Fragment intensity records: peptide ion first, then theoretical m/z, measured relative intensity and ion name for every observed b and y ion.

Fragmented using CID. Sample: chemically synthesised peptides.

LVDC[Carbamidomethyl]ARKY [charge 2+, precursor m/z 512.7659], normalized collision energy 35
182.081/16 [y1]  213.160/23 [b2]  269.161/4 [y4 2+]  310.176/26 [y2]  328.187/14 [b3]  349.176/26 [y5 2+]  358.181/4 [b6 2+]  406.690/86 [y6 2+]
422.229/37 [b7 2+]  456.224/39 [y7 2+]  466.277/9 [y3]  488.217/7 [b4]  537.314/11 [y4]  697.345/37 [y5]  715.356/16 [b6]  812.372/100 [y6]
843.451/18 [b7]  911.440/4 [y7]

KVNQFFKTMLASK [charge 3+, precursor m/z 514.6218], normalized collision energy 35
147.113/2 [y1]  171.610/1 [b3 2+]  228.171/2 [b2]  234.145/8 [y2]  305.182/7 [y3]  309.174/2 [b5 2+]  325.681/10 [y6 2+]  342.214/13 [b3]
382.708/11 [b6 2+]  389.728/19 [y7 2+]  418.266/19 [y4]  446.756/5 [b7 2+]  463.262/14 [y8 2+]  470.272/18 [b4]  497.279/27 [b8 2+]  536.797/27 [y9 2+]
549.307/18 [y5]  562.800/5 [b9 2+]  600.826/61 [y10 2+]  617.341/14 [b5]  619.342/5 [b10 2+]  650.354/100 [y6]  654.860/8 [b11 2+]  657.847/9 [y11 2+]
698.376/12 [b12 2+]  707.382/14 [y12 2+]  764.409/24 [b6]  778.449/16 [y7]  892.504/3 [b7]  925.518/4 [y8]  1072.586/1 [y9]

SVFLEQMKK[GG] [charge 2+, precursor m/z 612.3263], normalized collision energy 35
187.108/4 [b2]  261.156/21 [y1]  334.176/23 [b3]  389.251/21 [y2]  445.742/3 [y6 2+]  447.260/9 [b4]  519.276/100 [y7 2+]  520.291/23 [y3]
568.810/3 [y8 2+]  576.303/11 [b5]  648.350/27 [y4]  704.361/7 [b6]  777.392/52 [y5]  835.402/13 [b7]  890.476/29 [y6]  963.497/7 [b8]
1037.545/20 [y7]

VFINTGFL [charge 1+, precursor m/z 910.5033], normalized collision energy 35
437.239/5 [y4]  474.271/11 [b4]  551.282/24 [y5]  575.319/14 [b5]  632.340/19 [b6]  664.366/27 [y6]  779.409/100 [b7]  811.435/2 [y7]